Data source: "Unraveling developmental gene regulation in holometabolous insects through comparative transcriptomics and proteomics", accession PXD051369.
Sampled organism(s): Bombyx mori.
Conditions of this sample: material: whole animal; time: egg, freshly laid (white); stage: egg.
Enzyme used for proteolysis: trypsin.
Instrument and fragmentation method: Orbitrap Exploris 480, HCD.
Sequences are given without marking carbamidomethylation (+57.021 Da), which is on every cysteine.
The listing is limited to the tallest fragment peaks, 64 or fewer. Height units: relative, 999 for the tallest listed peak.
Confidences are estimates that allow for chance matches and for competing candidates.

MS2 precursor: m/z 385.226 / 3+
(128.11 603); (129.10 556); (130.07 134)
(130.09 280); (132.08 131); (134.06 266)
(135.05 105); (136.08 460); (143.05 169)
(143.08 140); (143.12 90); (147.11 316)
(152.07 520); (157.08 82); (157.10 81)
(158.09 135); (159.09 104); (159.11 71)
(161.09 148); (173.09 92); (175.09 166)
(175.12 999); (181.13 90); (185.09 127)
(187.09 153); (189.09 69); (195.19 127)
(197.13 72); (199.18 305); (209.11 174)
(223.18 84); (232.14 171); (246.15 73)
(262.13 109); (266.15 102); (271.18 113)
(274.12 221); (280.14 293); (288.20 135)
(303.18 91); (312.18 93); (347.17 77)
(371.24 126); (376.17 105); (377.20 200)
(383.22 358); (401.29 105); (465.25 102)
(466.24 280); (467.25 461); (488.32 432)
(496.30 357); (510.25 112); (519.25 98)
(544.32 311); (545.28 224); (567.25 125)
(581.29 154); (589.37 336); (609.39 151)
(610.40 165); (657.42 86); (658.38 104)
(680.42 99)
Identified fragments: y1-17 158.09, y1 175.12, b2 209.11, b3-18 262.13, int. APP 266.15, b3 280.14, y2 312.18, b4 377.20, y3 383.22, y4 496.30, b6 545.28, y5 609.39, b7 658.38, y6 680.42
ID: HAAPPALLAHR
Certainty: very strong, 99%
Theoretical neutral mass: 1152.6516 Da; Matched intensity: 27%; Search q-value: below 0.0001; Neutral mass: 1152.656 Da; Order taken from the database: H1-A2